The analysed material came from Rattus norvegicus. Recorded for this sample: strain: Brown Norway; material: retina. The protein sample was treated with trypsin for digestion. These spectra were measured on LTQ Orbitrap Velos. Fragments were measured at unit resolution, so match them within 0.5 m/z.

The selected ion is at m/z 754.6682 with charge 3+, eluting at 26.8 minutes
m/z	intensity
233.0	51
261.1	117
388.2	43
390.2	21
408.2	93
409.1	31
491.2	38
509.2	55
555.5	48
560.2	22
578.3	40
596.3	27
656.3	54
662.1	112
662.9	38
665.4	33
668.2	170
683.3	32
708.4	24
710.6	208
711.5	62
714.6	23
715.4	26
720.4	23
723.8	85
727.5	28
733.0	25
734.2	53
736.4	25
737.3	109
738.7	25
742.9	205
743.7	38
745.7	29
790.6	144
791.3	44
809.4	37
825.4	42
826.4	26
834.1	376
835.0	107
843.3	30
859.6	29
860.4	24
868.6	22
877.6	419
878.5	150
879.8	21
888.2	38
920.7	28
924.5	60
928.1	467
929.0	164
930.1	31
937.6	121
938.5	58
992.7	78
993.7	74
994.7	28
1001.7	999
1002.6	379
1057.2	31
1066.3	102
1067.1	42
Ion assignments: 388.2 y3; 737.3 y6; 555.5 y9²⁺; 710.6 y12²⁺; 790.6 y13²⁺; 834.1 y14²⁺; 877.6 y15²⁺; 928.1 y16²⁺; 1001.7 y17²⁺; 668.2 y17³⁺; 1066.3 y18²⁺; 261.1 b2; 408.2 b3; 509.2 b4; 596.3 b5; 683.3 b6; 843.3 b7; 390.2 b3-H2O; 491.2 b4-H2O; 578.3 b5-H2O; 233.0 a2; 662.1 y11²⁺ or y17-H2O³⁺; 409.1 b3 M+1
Candidate: MEFTSSC(cam)PNVSERSFDNVR
Probability: 99%
Molecular formula: C93H144N28O34S2
Theoretical neutral mass: 2260.9841 Da
Precursor error: -0.6 ppm
Share of listed intensity explained: 60%
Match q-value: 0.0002
Source protein: Beta-crystallin A3 (Cryba1, P14881)
Measured neutral mass: 2260.983 Da
Order not fixed by the main ion series: P8-V10, S11-R13, S14-D16, N17-R19